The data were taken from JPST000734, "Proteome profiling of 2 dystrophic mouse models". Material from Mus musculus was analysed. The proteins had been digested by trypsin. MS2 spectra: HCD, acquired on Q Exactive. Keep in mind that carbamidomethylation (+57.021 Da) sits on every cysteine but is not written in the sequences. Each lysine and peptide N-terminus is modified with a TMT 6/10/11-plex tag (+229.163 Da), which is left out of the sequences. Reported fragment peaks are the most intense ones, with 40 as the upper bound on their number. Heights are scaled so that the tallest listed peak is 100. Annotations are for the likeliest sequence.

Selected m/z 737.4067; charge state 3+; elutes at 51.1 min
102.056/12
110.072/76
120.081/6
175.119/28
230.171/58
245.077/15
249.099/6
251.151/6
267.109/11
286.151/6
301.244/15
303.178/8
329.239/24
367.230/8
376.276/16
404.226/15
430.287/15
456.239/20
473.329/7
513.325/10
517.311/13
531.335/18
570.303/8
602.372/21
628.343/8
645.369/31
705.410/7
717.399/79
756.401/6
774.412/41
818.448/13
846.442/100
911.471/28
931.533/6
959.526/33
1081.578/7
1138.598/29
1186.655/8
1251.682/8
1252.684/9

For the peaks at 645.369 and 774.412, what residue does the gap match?
gap=129.043; residue=glutamate (E); residue mass=129.043

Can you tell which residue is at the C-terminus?
Arginine [R].

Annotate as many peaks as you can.
175.119: y1 +R, 303.178: y2 +Q, 404.226: y3 +T, 517.311: y4 +L, 645.369: y5 +Q, 774.412: y6 +E, 911.471: y7 +H, 456.239: y7²⁺, 1081.578: y9 +GL, 1138.598: y10 +G, 1251.682: y11 +L, 329.239: b1 +V, 430.287: b2 +T, 531.335: b3 +T, 602.372: b4 +A, 717.399: b5 +D, 846.442: b6 +E, 959.526: b7 +L, 1186.655: b10 +LGG, 286.151: y2-NH3, 628.343: y5-NH3, 756.401: y6-H2O, 513.325: b3-H2O, 301.244: a1, 818.448: a6, 931.533: a7, 245.077: int DE, 249.099: int HE-H2O, 251.151: int LH, 267.109: int HE, 102.056: immonium E, 110.072: immonium H, 230.171: whole tag, 1252.684: y11+i

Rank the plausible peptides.
VTTADELLGGLHEQLTQR - firm

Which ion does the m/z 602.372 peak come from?
mz=602.372; ion=b4; description=the first 4 residues (VTTA), charge 1+

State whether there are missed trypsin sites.
No, none.

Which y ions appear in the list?
y1, y2, y3, y4, y5, y6, y7, y9, y10 and y11.